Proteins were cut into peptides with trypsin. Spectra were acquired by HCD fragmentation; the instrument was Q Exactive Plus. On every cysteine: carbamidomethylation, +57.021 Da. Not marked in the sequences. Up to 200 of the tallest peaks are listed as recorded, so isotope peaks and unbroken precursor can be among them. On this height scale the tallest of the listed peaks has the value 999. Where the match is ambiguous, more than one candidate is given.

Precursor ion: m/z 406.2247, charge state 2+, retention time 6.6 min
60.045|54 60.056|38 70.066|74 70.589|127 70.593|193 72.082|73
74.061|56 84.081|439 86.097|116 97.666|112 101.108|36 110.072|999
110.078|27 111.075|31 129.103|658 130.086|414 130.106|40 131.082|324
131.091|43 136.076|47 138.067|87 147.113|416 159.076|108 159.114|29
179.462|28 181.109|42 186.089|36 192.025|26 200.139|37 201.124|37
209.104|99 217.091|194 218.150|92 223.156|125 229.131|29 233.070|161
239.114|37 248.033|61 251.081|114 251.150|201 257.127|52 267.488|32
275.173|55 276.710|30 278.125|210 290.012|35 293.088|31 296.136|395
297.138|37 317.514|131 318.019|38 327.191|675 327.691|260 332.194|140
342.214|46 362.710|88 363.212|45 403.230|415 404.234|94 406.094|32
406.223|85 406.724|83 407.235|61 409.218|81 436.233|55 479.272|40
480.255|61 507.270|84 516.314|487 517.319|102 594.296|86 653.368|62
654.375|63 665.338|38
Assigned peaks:
m/z 60.05: a1
m/z 84.08: Imm-K-NH3
m/z 86.10: Imm-L/I
m/z 101.11: Imm-K
m/z 110.07: Imm-H
m/z 111.08: Imm-H 13C
m/z 129.10: y1-H2O
m/z 130.09: y1-NH3
m/z 130.11: y1-H2O 13C
m/z 131.08: a2
m/z 131.09: y1-NH3 13C
m/z 147.11: y1
m/z 159.08: b2
m/z 181.11: internal AH-CO
m/z 186.09: internal AGG
m/z 200.14: y2-H2O
m/z 201.12: y2-NH3
m/z 209.10: internal AH
m/z 218.15: y2
m/z 223.16: internal HL-CO
m/z 251.15: internal HL
m/z 257.13: internal AGGA
m/z 275.17: y3
m/z 278.13: b3-H2O
m/z 296.14: b3
m/z 297.14: b3 13C
m/z 327.19: y7^2
m/z 327.69: y7^2 13C
m/z 332.19: y4
m/z 362.71: y8^2
m/z 363.21: y8^2 13C
m/z 403.23: y5
m/z 404.23: y5 13C
m/z 406.22: precursor^2
m/z 406.72: precursor^2 13C
m/z 409.22: b4
m/z 480.26: b5
m/z 516.31: y6
m/z 517.32: y6 13C
m/z 594.30: b7
m/z 653.37: y7
m/z 665.34: b8
Best match: SAHLAGGAK (0.99)
Modifications: none | Chemical formula: C34H58N12O11 | Precursor mass error: +0.1 ppm | Explained intensity: 78% | Measured neutral mass: 810.435 Da